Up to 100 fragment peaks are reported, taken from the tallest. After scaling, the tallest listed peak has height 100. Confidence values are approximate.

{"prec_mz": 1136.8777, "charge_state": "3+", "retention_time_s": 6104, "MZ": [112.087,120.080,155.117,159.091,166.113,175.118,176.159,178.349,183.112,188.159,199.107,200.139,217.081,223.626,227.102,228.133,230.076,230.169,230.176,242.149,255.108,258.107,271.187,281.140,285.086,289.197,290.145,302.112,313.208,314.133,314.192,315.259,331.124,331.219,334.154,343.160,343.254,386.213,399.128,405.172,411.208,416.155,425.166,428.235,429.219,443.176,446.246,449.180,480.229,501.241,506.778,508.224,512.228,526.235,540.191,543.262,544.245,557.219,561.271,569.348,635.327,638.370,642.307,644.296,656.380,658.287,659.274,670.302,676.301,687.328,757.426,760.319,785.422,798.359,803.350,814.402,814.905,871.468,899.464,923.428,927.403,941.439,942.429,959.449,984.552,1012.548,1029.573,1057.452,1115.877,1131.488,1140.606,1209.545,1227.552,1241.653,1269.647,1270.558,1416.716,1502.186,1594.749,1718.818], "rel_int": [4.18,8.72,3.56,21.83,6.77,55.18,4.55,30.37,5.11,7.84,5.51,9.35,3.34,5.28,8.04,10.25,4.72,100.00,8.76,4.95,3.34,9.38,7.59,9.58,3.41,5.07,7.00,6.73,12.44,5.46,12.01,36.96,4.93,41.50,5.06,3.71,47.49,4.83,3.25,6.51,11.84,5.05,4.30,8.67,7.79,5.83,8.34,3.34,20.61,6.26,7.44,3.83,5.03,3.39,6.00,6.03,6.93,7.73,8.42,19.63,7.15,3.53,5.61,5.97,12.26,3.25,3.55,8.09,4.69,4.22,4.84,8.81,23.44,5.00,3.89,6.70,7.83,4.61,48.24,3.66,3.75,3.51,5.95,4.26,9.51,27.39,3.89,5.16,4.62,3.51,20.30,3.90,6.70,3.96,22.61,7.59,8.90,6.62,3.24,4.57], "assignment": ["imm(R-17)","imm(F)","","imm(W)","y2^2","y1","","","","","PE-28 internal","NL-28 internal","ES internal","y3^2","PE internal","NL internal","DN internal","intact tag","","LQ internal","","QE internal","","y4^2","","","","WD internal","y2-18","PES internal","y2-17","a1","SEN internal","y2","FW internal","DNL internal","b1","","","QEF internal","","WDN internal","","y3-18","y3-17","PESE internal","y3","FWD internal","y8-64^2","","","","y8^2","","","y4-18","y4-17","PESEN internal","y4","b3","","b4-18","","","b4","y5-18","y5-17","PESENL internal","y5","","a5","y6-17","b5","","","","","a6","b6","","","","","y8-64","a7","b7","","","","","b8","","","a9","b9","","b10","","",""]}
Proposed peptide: (+229.16)-LPESENLQEFWDNLIGGVDM(+15.99)VTDDDRR (high, 99%)
PTMs: a TMT 6/10/11-plex tag on the N-terminus and oxidation on M20
Molecular formula: C143[13C]4H227N38[15N]O52S
Calculated mass: 3407.6143 Da
Precursor error: -0.9 ppm
Intensity explained: 76%
Backbone bonds with an ion: 15 of 26
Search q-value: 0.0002
Protein: Fatty acid synthase (FASN, P49327)
Species: Homo sapiens

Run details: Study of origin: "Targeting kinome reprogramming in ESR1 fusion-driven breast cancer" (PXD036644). The study covers Homo sapiens and Mus musculus. Experimental condition: material: patient-derived xenograft tumor; clinical group: ER-positive breast cancer; fraction: 05. Digestion: trypsin. Acquisition details: instrument LTQ Orbitrap, fragmentation HCD.